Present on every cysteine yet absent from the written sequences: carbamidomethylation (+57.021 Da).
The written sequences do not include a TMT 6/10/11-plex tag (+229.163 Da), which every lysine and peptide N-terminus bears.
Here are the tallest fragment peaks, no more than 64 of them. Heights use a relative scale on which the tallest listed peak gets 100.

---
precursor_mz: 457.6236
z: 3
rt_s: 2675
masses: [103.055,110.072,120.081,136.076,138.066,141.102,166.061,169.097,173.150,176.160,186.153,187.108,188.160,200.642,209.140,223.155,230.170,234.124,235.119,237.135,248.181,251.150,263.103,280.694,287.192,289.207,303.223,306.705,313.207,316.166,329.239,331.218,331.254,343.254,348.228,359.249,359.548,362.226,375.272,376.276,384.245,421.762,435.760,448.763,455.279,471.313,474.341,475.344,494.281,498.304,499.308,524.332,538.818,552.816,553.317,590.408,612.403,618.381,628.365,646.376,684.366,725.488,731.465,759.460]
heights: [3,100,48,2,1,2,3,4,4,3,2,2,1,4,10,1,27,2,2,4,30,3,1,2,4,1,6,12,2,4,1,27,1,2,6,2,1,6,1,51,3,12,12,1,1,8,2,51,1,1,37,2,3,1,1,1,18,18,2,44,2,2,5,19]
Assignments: 376.276 (y1 +K), 475.344 (y2 +V), 612.403 (y3 +H), 306.705 (y3++), 725.488 (y4 +L), 331.218 (b1 +T), 499.308 (b3 +PA), 646.376 (b4 +F), 759.460 (b5 +L), 448.763 (b6++ +H), 359.249 (y1-NH3), 628.365 (b4-H2O), 303.223 (a1), 471.313 (a3), 618.381 (a4), 731.465 (a5), 141.102 (int(PA-CO)), 169.097 (int(PA)), 209.140 (int(HV-CO)), 223.155 (int(LH-CO)), 237.135 (int(HV)), 251.150 (int(LH)), 316.166 (int(PAF)), 110.072 (H immonium), 120.081 (F immonium), 230.170 (intact tag)
Candidates, best first: {"TPAFLHVK": "99%"}
Monoisotopic mass: 1369.8488 Da; Error: +0.2 ppm; Share of listed intensity explained: 80%; Cleavages seen: 6 of 7; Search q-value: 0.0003; From protein: Nebulette (Nebl, Q0II04); Residues: 359-366; Organism: Mus musculus

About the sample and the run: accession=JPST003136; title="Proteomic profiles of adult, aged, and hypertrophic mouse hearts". This one is from Mus musculus. The enzyme used for digestion was trypsin. The measurements used Q Exactive as the mass spectrometer and HCD for fragmentation.